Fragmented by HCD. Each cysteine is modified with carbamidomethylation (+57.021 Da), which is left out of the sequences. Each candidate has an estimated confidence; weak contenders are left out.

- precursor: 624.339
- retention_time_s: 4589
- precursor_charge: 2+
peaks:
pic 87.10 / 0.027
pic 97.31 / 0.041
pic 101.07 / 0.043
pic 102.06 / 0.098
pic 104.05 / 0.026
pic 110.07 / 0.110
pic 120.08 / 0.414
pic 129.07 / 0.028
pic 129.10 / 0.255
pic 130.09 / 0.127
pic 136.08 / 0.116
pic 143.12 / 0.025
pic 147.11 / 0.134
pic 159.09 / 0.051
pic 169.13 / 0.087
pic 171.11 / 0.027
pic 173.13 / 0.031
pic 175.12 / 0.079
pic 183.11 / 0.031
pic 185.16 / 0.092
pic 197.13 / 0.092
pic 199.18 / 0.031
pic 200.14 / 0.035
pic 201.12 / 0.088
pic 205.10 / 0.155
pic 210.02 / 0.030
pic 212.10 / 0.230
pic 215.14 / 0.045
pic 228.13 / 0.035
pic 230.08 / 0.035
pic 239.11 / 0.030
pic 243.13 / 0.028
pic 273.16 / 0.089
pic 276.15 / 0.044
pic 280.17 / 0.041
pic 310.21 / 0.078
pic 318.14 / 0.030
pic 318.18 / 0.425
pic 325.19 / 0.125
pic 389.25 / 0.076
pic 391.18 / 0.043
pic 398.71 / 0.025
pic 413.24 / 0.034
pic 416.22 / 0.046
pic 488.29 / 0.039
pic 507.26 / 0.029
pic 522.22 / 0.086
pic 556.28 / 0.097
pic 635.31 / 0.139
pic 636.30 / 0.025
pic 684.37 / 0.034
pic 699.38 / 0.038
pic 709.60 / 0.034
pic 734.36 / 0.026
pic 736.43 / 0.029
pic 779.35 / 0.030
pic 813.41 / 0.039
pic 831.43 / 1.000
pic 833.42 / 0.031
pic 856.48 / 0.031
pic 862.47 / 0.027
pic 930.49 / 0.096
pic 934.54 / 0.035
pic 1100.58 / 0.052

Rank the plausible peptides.
FGIVPVLMDEK - 99%

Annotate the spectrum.
102.06 Imm-E | 104.05 Imm-M | 120.08 Imm-F | 129.10 y1-H2O | 130.09 y1-NH3 | 143.12 internal GI-CO | 147.11 y1 | 169.13 internal VP-CO | 171.11 internal GI | 197.13 internal VP | 205.10 b2 | 276.15 y2 | 310.21 internal IVP | 318.18 b3 | 391.18 y3 | 416.22 y7(2+) | 522.22 y4 | 556.28 internal PVLMD | 635.31 y5 | 734.36 y6 | 813.41 y7-H2O | 831.43 y7 | 930.49 y8